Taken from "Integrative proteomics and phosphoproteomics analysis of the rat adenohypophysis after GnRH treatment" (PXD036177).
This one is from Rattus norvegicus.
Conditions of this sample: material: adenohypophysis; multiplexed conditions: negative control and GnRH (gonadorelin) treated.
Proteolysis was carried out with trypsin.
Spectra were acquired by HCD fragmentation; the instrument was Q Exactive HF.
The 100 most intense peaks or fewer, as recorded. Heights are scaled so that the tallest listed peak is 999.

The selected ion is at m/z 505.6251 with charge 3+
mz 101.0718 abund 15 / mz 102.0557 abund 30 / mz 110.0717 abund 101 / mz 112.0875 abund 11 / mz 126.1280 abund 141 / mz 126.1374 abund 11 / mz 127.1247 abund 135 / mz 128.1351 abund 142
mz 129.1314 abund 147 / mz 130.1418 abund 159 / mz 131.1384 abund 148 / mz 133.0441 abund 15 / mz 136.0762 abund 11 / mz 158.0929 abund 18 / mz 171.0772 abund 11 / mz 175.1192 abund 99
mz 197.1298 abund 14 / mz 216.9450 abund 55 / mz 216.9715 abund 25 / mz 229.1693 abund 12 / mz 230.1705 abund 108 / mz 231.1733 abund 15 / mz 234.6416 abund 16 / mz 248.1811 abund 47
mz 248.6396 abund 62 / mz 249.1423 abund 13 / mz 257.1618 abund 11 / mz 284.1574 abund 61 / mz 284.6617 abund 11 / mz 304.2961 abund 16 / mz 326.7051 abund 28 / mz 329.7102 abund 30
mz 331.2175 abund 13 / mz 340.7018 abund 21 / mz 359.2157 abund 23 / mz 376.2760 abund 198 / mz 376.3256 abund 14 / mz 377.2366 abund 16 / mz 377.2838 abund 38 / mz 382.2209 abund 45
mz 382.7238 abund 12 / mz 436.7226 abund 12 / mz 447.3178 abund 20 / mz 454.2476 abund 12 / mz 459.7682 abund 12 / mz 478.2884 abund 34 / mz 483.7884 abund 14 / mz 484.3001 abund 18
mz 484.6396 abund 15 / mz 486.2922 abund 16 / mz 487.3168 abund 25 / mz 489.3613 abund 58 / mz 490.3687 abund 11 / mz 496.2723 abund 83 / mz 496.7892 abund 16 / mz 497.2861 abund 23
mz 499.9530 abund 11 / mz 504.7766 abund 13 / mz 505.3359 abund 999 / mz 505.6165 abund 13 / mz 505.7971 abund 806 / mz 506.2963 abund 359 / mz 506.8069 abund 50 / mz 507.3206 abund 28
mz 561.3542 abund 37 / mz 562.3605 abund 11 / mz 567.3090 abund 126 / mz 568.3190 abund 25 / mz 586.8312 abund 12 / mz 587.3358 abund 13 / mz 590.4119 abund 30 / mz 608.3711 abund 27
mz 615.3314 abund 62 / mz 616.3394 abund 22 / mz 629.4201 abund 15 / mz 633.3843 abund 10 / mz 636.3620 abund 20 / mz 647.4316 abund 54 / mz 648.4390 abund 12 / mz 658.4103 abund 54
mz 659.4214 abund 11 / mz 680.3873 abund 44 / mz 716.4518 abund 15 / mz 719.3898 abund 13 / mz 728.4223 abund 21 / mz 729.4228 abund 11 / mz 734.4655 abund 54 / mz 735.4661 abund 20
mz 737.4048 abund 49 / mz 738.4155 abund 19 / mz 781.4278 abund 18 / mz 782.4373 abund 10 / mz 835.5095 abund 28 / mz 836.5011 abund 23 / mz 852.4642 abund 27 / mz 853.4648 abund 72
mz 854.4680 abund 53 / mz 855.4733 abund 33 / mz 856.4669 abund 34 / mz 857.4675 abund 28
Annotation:
imm Q 101.07
imm E 102.06
reporter 126.13
reporter 127.12
reporter 128.14
reporter 129.13
reporter 130.14
reporter 131.14
cleaved tag 230.17
cleaved tag M+1 231.17
y4^2 329.71
y1 376.28
b3 486.29
y2-NH3 487.32
parent-NH3^3 499.95
y3 561.35
y3 M+1 562.36
a4 587.34
b4 615.33
b4 M+1 616.34
y4 658.41
b5 728.42
b5 M+1 729.42
Best match: (+229.16)-AGQELEPGQK(+229.16) (98%)
PTMs: a TMT 6/10/11-plex tag on the N-terminus and a TMT 6/10/11-plex tag on K10
Theoretical neutral mass: 1513.8506 Da
Mass error: +1.9 ppm
Backbone bonds with an ion: 6 of 9
Order not fixed by the main ion series: A1-Q3, G8-Q9
Likely co-fragmented peptide: (+229.16)-EHALTSGTIK(+229.16) [z=3] - y2 489.36, b2 496.27, b3 567.31, y3 590.41, y4 647.43, y5 734.47, y6 835.51